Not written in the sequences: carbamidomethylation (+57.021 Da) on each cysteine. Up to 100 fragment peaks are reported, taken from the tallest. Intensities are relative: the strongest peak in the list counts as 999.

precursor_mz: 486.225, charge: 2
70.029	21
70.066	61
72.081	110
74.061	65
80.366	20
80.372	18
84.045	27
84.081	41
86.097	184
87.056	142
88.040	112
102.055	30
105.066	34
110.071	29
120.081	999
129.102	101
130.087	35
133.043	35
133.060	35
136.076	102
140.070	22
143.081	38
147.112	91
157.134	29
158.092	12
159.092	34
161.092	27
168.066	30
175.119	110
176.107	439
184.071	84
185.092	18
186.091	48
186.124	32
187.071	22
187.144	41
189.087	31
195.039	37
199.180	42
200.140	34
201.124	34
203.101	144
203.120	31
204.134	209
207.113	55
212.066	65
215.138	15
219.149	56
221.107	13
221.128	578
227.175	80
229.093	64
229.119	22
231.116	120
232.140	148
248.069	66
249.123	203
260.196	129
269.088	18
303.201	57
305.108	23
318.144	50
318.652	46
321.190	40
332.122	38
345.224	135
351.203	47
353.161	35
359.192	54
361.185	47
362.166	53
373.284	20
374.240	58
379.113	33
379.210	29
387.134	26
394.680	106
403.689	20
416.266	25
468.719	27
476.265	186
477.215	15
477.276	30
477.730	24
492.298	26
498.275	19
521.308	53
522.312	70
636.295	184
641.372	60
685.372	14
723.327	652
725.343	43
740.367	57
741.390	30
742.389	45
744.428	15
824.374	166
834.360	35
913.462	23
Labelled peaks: 175.119 is y1 +R | 232.140 is y2 +G | 345.224 is y3 +I | 476.265 is y4 +M | 636.295 is y5 +C | 318.652 is y5²⁺ | 723.327 is y6 +S | 362.166 is y6²⁺ | 824.374 is y7 +T | 249.123 is b2 +FT | 158.092 is y1-NH3 | 353.161 is y6-H2O²⁺ | 403.689 is y7-H2O²⁺ | 318.144 is b3-H2O | 221.128 is a2 | 477.215 is prec-H2O²⁺ | 161.092 is TS-CO internal | 189.087 is TS internal | 248.069 is SC internal | 379.113 is SCM internal | 74.061 is immonium T | 86.097 is immonium L/I | 120.081 is immonium F | 133.043 is immonium C(cam)
Best hit: FTSCMIGR
Reliability: 0.99
Other possibilities: n/a
Formula: C40H66N12O12S2 | Calculated monoisotopic mass: 970.4365 Da | Share of listed intensity explained: 49% | Protein: Phosphoenolpyruvate carboxykinase [GTP] (PSYICH_LOCUS2945, A0A9P0G9B7) | Protein positions: 155-162 | Measured neutral mass: 970.435 Da | Stretches of unproven order: none
Another precursor seems to contribute: NNGYFAVGK, charge 2, m/z 485.24; its peaks: 147.112 is y1 | 204.134 is y2 | 229.093 is b2 | 303.201 is y3 | 374.240 is y4 | 521.308 is y5 | 741.390 is y7

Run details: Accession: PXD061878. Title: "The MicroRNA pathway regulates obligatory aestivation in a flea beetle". Sample origin: Psylliodes chrysocephalus. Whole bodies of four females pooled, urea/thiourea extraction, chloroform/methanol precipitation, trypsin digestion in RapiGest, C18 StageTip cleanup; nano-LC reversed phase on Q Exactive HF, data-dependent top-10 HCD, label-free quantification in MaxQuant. Digestion: trypsin. Fragmentation was carried out by HCD.